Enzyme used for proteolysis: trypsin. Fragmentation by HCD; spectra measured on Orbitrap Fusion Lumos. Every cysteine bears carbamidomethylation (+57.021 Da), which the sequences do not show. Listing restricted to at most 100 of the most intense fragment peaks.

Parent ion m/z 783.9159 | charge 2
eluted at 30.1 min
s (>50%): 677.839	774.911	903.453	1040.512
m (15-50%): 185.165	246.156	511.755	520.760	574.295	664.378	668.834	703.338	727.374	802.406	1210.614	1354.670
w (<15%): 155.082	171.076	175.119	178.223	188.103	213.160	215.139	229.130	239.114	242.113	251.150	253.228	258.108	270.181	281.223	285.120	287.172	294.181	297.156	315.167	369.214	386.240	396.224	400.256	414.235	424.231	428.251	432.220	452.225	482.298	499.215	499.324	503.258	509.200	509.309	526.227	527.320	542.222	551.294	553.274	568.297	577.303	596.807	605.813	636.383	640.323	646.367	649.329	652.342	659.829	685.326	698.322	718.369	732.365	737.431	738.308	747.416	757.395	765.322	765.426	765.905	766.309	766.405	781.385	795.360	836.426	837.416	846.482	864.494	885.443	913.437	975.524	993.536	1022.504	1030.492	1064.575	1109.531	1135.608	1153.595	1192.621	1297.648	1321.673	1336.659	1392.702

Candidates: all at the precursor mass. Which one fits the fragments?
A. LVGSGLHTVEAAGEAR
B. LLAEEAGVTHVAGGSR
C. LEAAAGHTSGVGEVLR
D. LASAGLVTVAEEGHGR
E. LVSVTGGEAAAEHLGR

LVGSGLHTVEAAGEAR, labeled A. Matching the b and y ions to the spectrum gives 32 for A, 3 for B, 4 for C, 3 for D and 6 for E.

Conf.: 0.99
Peak annotations:
y1	175.119
y2	246.156
y4	432.220
y5	503.258
y6	574.295
y7	703.338
y8	802.406
y9	903.453
y9++	452.225
y10	1040.512
y10++	520.760
y11	1153.595
y11++	577.303
y12	1210.614
y12++	605.813
y13	1297.648
y13++	649.329
y14	1354.670
y14++	677.839
y15++	727.374
b2	213.160
b3	270.181
b5	414.235
b6	527.320
b7	664.378
b8	765.426
b9	864.494
b10	993.536
b11	1064.575
b12	1135.608
b14	1321.673
b15	1392.702
y2-NH3	229.130
y7-H2O	685.326
y9-H2O	885.443
y10-H2O	1022.504
y10-H2O++	511.755
y11-H2O++	568.297
y12-H2O++	596.807
y13-H2O++	640.323
y14-H2O	1336.659
y14-H2O++	668.834
y15-H2O++	718.369
b5-H2O	396.224
b6-H2O	509.309
b7-H2O	646.367
b8-H2O	747.416
b9-H2O	846.482
b10-H2O	975.524
b14-H2O++	652.342
a2	185.165
a5	386.240
a6	499.324
a7	636.383
a8	737.431
precursor-H2O++	774.911
int(HT)	239.114
int(LH)	251.150
int(AGE)	258.108
int(GSGL)	315.167